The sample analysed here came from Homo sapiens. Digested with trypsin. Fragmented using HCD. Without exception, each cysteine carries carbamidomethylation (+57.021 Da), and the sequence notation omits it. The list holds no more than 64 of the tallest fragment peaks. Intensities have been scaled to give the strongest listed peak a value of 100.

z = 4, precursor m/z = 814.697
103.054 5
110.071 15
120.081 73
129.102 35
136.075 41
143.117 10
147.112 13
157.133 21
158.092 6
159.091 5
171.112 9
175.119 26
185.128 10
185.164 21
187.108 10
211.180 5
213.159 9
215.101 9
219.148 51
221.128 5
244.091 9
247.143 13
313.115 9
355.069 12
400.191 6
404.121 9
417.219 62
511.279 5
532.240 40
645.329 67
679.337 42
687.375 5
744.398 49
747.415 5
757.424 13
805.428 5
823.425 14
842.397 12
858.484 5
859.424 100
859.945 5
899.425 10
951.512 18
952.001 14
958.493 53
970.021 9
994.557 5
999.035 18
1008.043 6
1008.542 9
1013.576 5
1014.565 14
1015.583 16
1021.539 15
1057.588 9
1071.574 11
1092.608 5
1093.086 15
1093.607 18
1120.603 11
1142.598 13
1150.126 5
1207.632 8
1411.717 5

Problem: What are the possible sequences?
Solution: FVEVGRVAYVSFGPHAGKLVAIVDVIDQNR
Probability: 99%

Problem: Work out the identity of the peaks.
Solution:
110.071	imm(H)
120.081	imm(F)
136.075	imm(Y)
143.117	internal VA-CO
157.133	internal AI-CO
158.092	y1-NH3
171.112	internal VA
175.119	y1
185.128	internal AI
185.164	internal LV-CO
187.108	internal VS
213.159	internal LV
215.101	internal VD
219.148	a2
244.091	internal DQ
247.143	b2
400.191	y3-NH3
417.219	y3
511.279	b9²⁺
532.240	y4
645.329	y5
744.398	y6
823.425	b15²⁺
842.397	y7-NH3
858.484	b8
859.424	y7
951.512	b18²⁺
958.493	y8
999.035	b19-H2O²⁺
1008.043	b19²⁺
1008.542	b19²⁺ iso1
1021.539	b9
1057.588	b20²⁺
1071.574	y9
1093.086	b21²⁺
1120.603	b10
1142.598	y10
1207.632	b11
1411.717	b13

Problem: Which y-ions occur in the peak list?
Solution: y1, y3, y4, y5, y6, y7, y8, y9 and y10.

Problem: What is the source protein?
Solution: Large ribosomal subunit protein eL14 (RPL14, P50914), residues 6 to 35.

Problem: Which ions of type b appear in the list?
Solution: b2, b8, b9, b10, b11, b13, b15, b18, b19, b20 and b21.